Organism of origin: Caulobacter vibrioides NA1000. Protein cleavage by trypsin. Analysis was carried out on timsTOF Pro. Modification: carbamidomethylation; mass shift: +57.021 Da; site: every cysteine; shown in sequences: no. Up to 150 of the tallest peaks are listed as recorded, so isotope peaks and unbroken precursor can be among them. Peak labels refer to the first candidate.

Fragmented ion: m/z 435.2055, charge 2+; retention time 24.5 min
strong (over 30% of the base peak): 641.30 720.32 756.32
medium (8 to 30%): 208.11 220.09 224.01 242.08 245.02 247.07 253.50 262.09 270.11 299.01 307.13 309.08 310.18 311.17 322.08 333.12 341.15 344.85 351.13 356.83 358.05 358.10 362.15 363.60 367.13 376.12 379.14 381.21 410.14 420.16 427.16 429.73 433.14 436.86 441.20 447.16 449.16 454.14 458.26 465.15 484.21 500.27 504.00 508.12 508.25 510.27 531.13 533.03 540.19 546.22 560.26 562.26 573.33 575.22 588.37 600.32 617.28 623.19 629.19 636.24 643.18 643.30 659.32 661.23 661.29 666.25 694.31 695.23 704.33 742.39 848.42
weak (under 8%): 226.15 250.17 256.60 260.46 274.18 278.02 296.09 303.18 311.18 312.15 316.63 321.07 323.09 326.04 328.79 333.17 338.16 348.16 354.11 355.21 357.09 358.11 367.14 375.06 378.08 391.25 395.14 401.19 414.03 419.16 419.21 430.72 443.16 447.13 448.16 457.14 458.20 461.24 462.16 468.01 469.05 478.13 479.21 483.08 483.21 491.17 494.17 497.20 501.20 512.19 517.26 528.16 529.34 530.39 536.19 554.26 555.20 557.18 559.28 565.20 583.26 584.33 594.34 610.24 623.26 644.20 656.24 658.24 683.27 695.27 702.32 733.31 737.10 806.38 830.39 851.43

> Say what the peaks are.
* 310.18 = y2 +YK
* 381.21 = y3 +A
* 641.30 = y5 +ME
* 756.32 = y6 +D
* 312.15 = y5-18^2
* 311.18 = y2 isotope

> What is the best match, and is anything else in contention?
LDMEAYK (confidence 95%)